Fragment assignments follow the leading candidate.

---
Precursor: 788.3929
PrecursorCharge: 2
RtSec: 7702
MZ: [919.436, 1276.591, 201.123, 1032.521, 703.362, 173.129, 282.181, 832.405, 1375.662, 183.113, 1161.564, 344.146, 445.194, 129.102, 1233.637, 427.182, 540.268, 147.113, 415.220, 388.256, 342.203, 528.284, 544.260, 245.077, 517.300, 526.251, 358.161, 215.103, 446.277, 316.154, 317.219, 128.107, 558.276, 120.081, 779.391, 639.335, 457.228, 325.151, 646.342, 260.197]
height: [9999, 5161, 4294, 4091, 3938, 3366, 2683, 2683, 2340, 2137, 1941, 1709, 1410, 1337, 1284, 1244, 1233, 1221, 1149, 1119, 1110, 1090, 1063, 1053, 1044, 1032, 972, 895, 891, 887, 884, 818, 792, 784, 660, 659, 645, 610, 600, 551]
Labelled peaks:
147.113: y1
260.197: y2
317.219: y3
388.256: y4
517.300: y5
646.342: y6
703.362: y7
832.405: y8
919.436: y9
1032.521: y10
1161.564: y11
1276.591: y12
1375.662: y13
201.123: b2
415.220: b4
544.260: b5
129.102: y1-H2O
183.113: b2-H2O
282.181: b3-H2O
526.251: b5-H2O
639.335: b6-H2O
173.129: a2
779.391: p-H2O 2+
215.103: VD internal
245.077: DE internal
344.146: VDE internal
358.161: DEL internal
445.194: TVDE internal
457.228: VDEL internal
Top candidate: VTVDELSEGEEAGIK (confidence 99%)
Chemical formula: C66H110N16O28 | Intensity explained: 85% | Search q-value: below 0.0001 | Measured neutral mass: 1574.771 Da | Residues whose order the peaks leave open: V1-T2

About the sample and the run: Conditions of this sample: organism: Synechococcus; treatment: cyanophage infection. Digestion of the proteins employed trypsin. Acquired on Q Exactive with HCD.